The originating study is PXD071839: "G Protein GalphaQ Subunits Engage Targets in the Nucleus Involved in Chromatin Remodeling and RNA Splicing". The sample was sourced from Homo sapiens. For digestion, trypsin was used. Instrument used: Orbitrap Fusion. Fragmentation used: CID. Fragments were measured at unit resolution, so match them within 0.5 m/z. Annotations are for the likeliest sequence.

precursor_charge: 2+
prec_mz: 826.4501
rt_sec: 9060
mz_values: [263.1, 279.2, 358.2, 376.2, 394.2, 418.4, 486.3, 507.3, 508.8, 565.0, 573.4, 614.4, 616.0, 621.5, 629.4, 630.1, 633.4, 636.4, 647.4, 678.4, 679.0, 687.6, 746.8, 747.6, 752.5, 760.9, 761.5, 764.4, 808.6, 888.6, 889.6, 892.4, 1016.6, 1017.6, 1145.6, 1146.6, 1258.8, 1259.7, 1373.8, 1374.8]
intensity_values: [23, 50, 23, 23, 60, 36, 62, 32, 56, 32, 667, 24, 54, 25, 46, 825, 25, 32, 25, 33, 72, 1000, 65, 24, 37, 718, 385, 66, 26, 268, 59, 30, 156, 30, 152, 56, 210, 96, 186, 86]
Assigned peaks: 279.2 [y2]; 376.2 [y3-H2O]; 394.2 [y3]; 418.4 [b1]; 507.3 [y4]; 629.4 [b3-H2O]; 636.4 [y5]; 647.4 [b3]; 764.4 [y6]; 888.6 [b5]; 889.6 [b5 13C]; 892.4 [y7]; 1016.6 [b6]; 1017.6 [b6 13C]; 1145.6 [b7]; 1146.6 [b7 13C]; 1258.8 [b8]; 1259.7 [b8 13C]; 1373.8 [b9]; 1374.8 [b9 13C]
Putative peptide: (tmtpro)-LDNLQQEIDFL [secure]
Share of listed intensity explained: 29%; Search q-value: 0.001; Taxon: Homo sapiens; Neutral mass: 1650.886 Da; Specificity: one end was not made by the enzyme